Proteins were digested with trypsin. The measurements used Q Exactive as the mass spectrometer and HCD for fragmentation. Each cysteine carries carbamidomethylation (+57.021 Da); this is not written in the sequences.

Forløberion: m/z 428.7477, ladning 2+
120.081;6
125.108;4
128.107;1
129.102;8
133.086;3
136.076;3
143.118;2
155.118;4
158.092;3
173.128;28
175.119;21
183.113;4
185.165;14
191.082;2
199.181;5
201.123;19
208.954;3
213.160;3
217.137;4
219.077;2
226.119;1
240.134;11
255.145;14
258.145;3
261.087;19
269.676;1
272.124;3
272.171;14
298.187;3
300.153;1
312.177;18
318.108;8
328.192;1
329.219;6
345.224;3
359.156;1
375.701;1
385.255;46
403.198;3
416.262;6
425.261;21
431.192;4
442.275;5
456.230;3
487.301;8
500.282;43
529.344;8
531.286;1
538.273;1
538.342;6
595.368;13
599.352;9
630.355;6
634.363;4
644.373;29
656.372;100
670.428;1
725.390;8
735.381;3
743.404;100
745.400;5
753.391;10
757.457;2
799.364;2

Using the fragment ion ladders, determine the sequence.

With a charge of 2+, the precursor at m/z 428.7477 amounts to 855.481 Da as a neutral molecule.

y ladder from the C-terminus, baseline water + proton = 19.018:
y1 175.119: +156.101 = R
y2 272.171: +97.052 = P
y3 385.255: +113.084 = L/I
y4 500.282: +115.027 = D
y5 599.352: +99.070 = V
y6 656.372: +57.020 = G
y7 743.404: +87.032 = S
From the last y ion to the whole peptide (MH+): 113.08 = L/I

b ions: N-terminus first, starting mass one proton (1.007):
b2 201.123: +200.116 = a gap that may be L/I + S, or T + V (this step gives no order)
b3 258.145: +57.022 = G

Assigned peptide LSGVDLPR, theoretical mass 855.481 Da. The ladders do not distinguish L from I.

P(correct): 99%
Assigned peaks: 743.404 is y7; 656.372 is y6; 385.255 is y3; 500.282 is y4; 173.128 is a2; 175.119 is y1; 201.123 is b2; 255.145 is y2-NH3; 272.171 is y2; 240.134 is b3-H2O; 599.352 is y5; 725.390 is y7-H2O; 183.113 is b2-H2O; 272.124 is internal-GVD; 258.145 is b3; 158.092 is y1-NH3; 359.156 is internal-SGVD